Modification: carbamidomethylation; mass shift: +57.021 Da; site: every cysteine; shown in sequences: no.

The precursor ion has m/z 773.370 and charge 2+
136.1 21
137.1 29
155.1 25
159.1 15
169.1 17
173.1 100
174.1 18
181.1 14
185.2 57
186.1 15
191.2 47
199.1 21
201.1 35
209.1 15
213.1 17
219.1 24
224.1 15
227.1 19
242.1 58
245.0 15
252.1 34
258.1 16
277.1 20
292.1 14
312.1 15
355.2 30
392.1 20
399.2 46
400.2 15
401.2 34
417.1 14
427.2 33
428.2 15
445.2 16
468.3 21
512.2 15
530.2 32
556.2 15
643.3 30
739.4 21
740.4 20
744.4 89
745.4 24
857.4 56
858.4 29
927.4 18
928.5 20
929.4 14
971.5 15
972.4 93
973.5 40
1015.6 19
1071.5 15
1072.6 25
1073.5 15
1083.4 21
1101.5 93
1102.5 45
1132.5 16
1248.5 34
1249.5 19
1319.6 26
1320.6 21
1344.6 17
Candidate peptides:
* EPAFEDITLESER[Label:13C(6)15N(4)] (confidence 0.99)
Modifications: a heavy SILAC label on R13
Molecular formula: C60[13C]6H102N12[15N]4O26
Theoretical neutral mass: 1544.7234 Da
Intensity explained: 48%
Bonds covered: 10 of 12
Protein match: Pre-mRNA-processing factor 40 homolog A (PRPF40A, O75400)
Position in protein: 777-789
Species: Homo sapiens
Order taken from the database: E1-P2, S11-E12
Peak identities: {"185.2": "y1", "401.2": "y3", "530.2": "y4", "643.3": "y5", "744.4": "y6", "857.4": "y7", "972.4": "y8", "1101.5": "y9", "1248.5": "y10", "1319.6": "y11", "227.1": "b2", "445.2": "b4", "512.2": "y4-18", "209.1": "b2-18", "427.2": "b4-18", "556.2": "b5-18", "199.1": "a2", "417.1": "a4", "745.4": "y6 isotope", "858.4": "y7 isotope", "973.5": "y8 isotope", "1102.5": "y9 isotope", "1249.5": "y10 isotope", "1320.6": "y11 isotope"}

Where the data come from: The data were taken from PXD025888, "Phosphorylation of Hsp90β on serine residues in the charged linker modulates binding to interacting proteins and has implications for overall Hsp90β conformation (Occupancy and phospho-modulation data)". Origin (species): Homo sapiens. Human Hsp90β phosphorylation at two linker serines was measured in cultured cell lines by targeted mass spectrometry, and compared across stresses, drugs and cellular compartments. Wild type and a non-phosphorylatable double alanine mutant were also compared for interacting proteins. For these measurements the instrument was Orbitrap Fusion. Fragment masses are of low resolution, good to about 0.5 m/z.